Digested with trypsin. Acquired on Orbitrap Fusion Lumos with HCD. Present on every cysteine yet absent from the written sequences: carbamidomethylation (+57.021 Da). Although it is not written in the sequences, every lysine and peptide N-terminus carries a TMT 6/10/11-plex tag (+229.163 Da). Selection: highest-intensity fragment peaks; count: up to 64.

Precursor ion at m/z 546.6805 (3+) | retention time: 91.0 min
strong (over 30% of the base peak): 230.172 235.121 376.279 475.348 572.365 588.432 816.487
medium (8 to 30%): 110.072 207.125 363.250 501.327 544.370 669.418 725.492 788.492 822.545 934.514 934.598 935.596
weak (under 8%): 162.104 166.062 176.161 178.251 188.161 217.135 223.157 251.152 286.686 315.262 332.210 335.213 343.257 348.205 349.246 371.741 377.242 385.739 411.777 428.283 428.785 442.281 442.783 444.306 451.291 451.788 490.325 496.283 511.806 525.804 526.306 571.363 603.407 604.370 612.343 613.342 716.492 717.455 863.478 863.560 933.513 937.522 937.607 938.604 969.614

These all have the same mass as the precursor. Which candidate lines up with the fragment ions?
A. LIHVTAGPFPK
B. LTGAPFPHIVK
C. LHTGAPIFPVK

The answer is B, LTGAPFPHIVK.

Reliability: 99%
What each peak is: imm H = 110.072; int(PH-28) = 207.125; int(HI-28) = 223.157; intact tag = 230.172; int(PH) = 235.121; int(HI) = 251.152; a1 = 315.262; b1 = 343.257; int(PHI) = 348.205; y4(2+) = 363.250; y1 = 376.279; y5(2+) = 411.777; b2 = 444.306; y2 = 475.348; b3 = 501.327; b8(2+) = 525.804; b8(2+) isotope = 526.306; a4 = 544.370; b4 = 572.365; y3 = 588.432; b5 = 669.418; y4 = 725.492; a6 = 788.492; b6 = 816.487; y5 = 822.545; y6 = 969.614